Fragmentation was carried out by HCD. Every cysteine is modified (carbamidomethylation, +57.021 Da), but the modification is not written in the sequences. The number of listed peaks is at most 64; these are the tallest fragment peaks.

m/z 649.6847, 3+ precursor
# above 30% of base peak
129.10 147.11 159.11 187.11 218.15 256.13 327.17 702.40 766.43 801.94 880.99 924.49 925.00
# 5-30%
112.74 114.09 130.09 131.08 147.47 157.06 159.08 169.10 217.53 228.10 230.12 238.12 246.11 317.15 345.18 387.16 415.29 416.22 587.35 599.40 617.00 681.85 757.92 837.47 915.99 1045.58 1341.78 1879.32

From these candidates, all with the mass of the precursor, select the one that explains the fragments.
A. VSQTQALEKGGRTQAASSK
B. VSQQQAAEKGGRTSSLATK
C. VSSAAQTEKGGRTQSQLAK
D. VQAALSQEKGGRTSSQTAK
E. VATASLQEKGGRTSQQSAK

Choose C, VSSAAQTEKGGRTQSQLAK.

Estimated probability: 99%
Marked peaks: 159.11: a2, 880.99: y17++, 925.00: y18++ isotope, 187.11: b2, 256.13: b3-H2O, 801.94: y15++, 218.15: y2, 924.49: y18++, 766.43: y14++, 702.40: y13++, 147.11: y1, 327.17: b4-H2O, 129.10: y1-H2O, 587.35: y11++, 837.47: y16++, 228.10: int. SSA-H2O, 317.15: int. TQS, 915.99: y18-NH3++, 757.92: y14-NH3++, 230.12: int. QT, 246.11: int. SSA, 130.09: y1-NH3, 159.08: int. SA, 416.22: b5, 169.10: b2-H2O, 131.08: int. SA-CO, 345.18: b4